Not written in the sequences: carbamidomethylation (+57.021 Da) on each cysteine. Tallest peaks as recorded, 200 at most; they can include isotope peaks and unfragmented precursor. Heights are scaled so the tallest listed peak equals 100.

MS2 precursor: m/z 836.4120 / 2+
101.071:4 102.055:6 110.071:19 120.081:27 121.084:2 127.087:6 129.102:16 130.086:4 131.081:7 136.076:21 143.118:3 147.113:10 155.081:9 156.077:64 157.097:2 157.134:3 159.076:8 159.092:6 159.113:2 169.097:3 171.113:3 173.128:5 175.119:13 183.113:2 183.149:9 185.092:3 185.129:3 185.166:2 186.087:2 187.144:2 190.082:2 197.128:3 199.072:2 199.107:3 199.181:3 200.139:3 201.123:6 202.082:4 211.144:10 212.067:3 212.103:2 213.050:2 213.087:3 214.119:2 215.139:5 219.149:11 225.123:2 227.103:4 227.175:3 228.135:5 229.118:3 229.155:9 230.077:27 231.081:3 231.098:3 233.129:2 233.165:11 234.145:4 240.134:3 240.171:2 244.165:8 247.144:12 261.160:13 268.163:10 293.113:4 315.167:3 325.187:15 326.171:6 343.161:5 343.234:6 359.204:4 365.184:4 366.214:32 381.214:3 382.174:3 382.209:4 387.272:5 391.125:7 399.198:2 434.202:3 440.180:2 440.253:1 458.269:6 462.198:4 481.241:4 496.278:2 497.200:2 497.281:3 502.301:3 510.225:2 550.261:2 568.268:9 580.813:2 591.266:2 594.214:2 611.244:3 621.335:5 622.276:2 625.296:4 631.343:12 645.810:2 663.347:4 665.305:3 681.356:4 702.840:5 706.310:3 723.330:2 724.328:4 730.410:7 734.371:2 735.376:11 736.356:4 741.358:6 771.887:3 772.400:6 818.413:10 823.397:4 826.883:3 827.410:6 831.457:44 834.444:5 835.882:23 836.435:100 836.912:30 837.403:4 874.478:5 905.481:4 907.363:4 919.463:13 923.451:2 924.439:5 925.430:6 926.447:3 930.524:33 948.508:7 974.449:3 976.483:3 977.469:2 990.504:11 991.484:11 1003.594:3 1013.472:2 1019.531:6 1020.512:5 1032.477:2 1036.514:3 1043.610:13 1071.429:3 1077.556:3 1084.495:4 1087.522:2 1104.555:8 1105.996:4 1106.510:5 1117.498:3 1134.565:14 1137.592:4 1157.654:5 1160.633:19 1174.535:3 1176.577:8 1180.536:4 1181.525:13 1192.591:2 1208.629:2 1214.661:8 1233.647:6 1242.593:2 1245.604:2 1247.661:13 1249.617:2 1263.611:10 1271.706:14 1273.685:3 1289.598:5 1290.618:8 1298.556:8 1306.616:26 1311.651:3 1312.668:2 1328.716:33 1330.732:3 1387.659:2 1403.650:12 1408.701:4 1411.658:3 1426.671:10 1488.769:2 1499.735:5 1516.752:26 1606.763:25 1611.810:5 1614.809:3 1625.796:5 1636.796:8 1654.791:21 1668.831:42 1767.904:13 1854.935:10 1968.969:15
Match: GPLNNWATHLSDPLH
Probability correct: 99%
Competing matches: nothing close
Mods: none
Bond coverage: 14 of 14
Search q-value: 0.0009
Observed mass: 1670.809 Da
Specificity: one end was not made by the enzyme
Assignments:
110.071  imm(H)
127.087  a2
155.081  b2
156.077  y1
159.092  imm(W)
240.171  a3
268.163  b3
325.187  internal PLN
326.171  internal DPL
365.184  b4-17
366.214  y3
382.209  b4
481.241  y4
550.261  y5-18
568.268  y5
645.810  y11(2+)
663.347  y6-18
665.305  b6-17
681.356  y6
702.840  y12(2+)
818.413  y7
827.410  precursor-18(2+)
919.463  y8
974.449  b9-17
990.504  y9
991.484  b9
1087.522  b10-17
1104.555  b10
1176.577  y10
1289.598  b12-17
1290.618  y11
1306.616  b12
1403.650  b13
1499.735  b14-17
1516.752  b14
1614.809  y14

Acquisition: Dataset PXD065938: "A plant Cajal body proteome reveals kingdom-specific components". Sample species: Nicotiana benthamiana. Sample conditions: material: leaf nuclear fractions and isolated Cajal bodies; extract: fluorescence-activated sorted nuclei and particles, crosslink reversed; method: label-free, Orbitrap Exploris 480, top20 HCD; pooled peak list. Enzymatic digestion was performed using trypsin. Peaks come from MaxQuant's processed lists, in which most multiply charged fragments are given as 1+.